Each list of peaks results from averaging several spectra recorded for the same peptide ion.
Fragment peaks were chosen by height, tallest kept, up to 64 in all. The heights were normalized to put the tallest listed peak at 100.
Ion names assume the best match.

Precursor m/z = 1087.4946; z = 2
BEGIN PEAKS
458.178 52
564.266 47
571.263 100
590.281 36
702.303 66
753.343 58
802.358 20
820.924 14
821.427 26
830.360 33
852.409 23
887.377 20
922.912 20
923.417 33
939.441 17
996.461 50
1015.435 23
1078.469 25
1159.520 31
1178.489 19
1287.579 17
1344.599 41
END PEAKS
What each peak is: [(590.281, "y5"), (753.343, "y6 +Y"), (852.409, "y7 +V"), (939.441, "y8 +S"), (996.461, "y9 +G"), (1159.520, "y10 +Y"), (1287.579, "y11 +Q"), (1344.599, "y12 +G"), (802.358, "y14++ +MQ"), (922.912, "y16++ +QI"), (458.178, "b4"), (571.263, "b5 +I"), (702.303, "b6 +M"), (830.360, "b7 +Q"), (887.377, "b8 +G"), (1015.435, "b9 +Q"), (1178.489, "b10 +Y"), (1078.469, "prec-H2O++"), (923.417, "y16++ isotope")]
Assignment: DDVQIMQGQYGSVYQEASR [high]
Mods: none; Theoretical neutral mass: 2172.9746 Da; Order taken from the database: D1-V3, Q15-R19

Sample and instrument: The sample analysed here came from Zea mays. Fragmentation technique: CID.